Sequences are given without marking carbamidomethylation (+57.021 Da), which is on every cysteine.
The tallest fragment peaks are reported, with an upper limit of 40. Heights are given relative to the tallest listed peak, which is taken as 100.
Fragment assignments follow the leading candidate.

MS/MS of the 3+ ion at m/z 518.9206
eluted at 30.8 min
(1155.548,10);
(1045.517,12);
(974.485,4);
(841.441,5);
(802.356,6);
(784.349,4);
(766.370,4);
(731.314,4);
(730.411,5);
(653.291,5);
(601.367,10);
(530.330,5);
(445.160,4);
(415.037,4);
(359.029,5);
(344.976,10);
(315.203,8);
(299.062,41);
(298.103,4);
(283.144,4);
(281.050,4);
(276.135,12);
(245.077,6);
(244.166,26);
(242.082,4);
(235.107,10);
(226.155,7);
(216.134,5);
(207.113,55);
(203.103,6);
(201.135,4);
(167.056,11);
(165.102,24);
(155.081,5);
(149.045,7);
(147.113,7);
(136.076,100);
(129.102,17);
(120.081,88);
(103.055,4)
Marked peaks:
- y1 +K, 147.113
- y2 +P, 244.166
- y3 +A, 315.203
- y5 +SK, 530.330
- y6 +A, 601.367
- y7 +E, 730.411
- y9 +DE, 974.485
- y10 +A, 1045.517
- b2 +AY, 235.107
- y1-H2O, 129.102
- y2-H2O, 226.155
- y8-H2O, 841.441
- a2, 207.113
- SK internal, 216.134
- DE internal, 245.077
- FQ internal, 276.135
- ADEE internal, 445.160
- imm(F), 120.081
- imm(Y), 136.076
Peptide call: AYFQADEEASKAPK
Certainty: 99%
Molecular formula: C69H103N17O24; Matched intensity: 69%; Backbone bonds with an ion: 9 of 13; From protein: LemA family protein (lemA, A0A0B7H0X4); Position in protein: 186-199; Residues the ladder does not order: A1-Y2, F3-Q4, D6-E7, S10-K11

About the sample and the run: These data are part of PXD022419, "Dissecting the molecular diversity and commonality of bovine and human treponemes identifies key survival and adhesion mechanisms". Experimental condition: material: cell pellet. Peptides were generated by digestion with trypsin. Mass spectrometer used: Q Exactive.